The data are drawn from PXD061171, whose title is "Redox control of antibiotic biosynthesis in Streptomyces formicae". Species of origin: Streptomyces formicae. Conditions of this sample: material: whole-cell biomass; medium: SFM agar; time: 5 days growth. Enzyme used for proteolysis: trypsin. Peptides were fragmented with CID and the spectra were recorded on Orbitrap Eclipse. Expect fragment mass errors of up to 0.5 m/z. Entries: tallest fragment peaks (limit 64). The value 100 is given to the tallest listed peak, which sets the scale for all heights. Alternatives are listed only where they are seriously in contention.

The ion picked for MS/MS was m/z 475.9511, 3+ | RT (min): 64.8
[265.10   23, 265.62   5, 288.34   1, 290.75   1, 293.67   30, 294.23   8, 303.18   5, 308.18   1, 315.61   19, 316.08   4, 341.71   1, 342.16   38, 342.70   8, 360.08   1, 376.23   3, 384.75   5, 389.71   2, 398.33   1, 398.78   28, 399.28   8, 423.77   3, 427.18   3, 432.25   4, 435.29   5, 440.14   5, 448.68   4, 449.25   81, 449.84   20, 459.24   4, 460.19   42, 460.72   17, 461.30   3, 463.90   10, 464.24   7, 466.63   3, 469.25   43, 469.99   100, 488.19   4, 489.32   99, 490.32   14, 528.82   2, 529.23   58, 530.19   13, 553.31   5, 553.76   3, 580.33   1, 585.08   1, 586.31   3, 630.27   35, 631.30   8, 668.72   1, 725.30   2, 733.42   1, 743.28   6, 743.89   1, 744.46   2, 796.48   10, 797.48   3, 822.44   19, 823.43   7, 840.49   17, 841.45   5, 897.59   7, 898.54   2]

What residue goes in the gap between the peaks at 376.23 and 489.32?
The step is 113.09; leucine or isoleucine (L/I) has residue mass 113.08 and matches it.

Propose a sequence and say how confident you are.
[+304.2071]-ALPPLTPEQR
Est. probability: 0.99
Other candidates: none

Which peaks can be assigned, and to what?
y4^2+ = 265.10, b3^2+ = 293.67, y2 = 303.18, y5^2+ = 315.61, b4^2+ = 342.16, b1 = 376.23, b5-H2O^2+ = 389.71, b5^2+ = 398.78, y3 = 432.25, b6^2+ = 449.25, y8-NH3^2+ or y8-H2O^2+ = 460.72, y8^2+ = 469.25, p-H2O^3+ = 469.99, b2 = 489.32, b2 isotope = 490.32, y4 = 529.23, y4 isotope = 530.19, b8-H2O^2+ = 553.31, b3 = 586.31, y5 = 630.27, y5 isotope = 631.30, y6 = 743.28, b5 = 796.48, b5 isotope = 797.48, y7-H2O = 822.44, y7 = 840.49, y7 isotope = 841.45, b6 = 897.59, b6 isotope = 898.54

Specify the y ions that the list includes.
y2, y3, y4, y5, y6, y7 and y8.

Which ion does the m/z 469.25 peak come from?
At m/z 469.25 the ion is y8^2+, which denotes the last 8 residues (PPLTPEQR), charge 2+.

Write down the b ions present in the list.
b1, b2, b3, b4, b5 and b6.

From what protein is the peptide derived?
Integration host factor (KY5_1263c, A0A291Q3H5), residues 2 to 11 (not unique: other genes encoding it, 1).